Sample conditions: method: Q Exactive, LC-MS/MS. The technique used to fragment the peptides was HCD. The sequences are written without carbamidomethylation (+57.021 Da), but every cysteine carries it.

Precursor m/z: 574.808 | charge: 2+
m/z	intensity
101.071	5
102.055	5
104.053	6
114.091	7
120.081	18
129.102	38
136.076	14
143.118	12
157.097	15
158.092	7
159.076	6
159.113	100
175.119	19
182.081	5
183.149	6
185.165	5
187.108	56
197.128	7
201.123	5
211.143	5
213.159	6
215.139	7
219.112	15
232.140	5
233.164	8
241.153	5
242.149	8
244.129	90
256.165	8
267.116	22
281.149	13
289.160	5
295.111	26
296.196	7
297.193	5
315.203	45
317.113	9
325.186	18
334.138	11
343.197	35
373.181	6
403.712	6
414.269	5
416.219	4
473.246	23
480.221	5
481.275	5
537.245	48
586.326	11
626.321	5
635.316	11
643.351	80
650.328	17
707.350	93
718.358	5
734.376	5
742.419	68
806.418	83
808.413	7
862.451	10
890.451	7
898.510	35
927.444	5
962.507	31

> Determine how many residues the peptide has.
It contains 12 residues.

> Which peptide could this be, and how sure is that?
SVGVVGLGTM(ox)GR (99%)

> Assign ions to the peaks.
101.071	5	n/a
102.055	5	n/a
104.053	6	imm M
114.091	7	n/a
120.081	18	n/a
129.102	38	int. VG-CO
136.076	14	n/a
143.118	12	n/a
157.097	15	int. VG
158.092	7	y(1)-NH3
159.076	6	int. GT
159.113	100	a(2)
175.119	19	y(1)
182.081	5	n/a
183.149	6	n/a
185.165	5	n/a
187.108	56	b(2)
197.128	7	n/a
201.123	5	n/a
211.143	5	n/a
213.159	6	n/a
215.139	7	n/a
219.112	15	n/a
232.140	5	y(2)
233.164	8	n/a
241.153	5	n/a
242.149	8	n/a
244.129	90	b(3)
256.165	8	int. VGV
267.116	22	n/a
281.149	13	n/a
289.160	5	n/a
295.111	26	n/a
296.196	7	n/a
297.193	5	n/a
315.203	45	a(4)
317.113	9	n/a
325.186	18	b(4)-H2O
334.138	11	n/a
343.197	35	b(4)
373.181	6	n/a
403.712	6	y(8)^2
414.269	5	n/a
416.219	4	n/a
473.246	23	y(10)-NH3^2
480.221	5	y(4)
481.275	5	b(6)-H2O
537.245	48	y(5)
586.326	11	y(6)-CH4SO
626.321	5	n/a
635.316	11	n/a
643.351	80	y(7)-CH4SO
650.328	17	y(6)
707.350	93	y(7)
718.358	5	n/a
734.376	5	n/a
742.419	68	y(8)-CH4SO
806.418	83	y(8)
808.413	7	n/a
862.451	10	n/a
890.451	7	n/a
898.510	35	y(10)-CH4SO
927.444	5	n/a
962.507	31	y(10)

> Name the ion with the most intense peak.
m/z 159.113 represents a(2), namely the first 2 residues (SV), charge 1+, minus CO.

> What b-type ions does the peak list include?
b2, b3 and b4.

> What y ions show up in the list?
y1, y2, y4, y5, y6, y7, y8 and y10.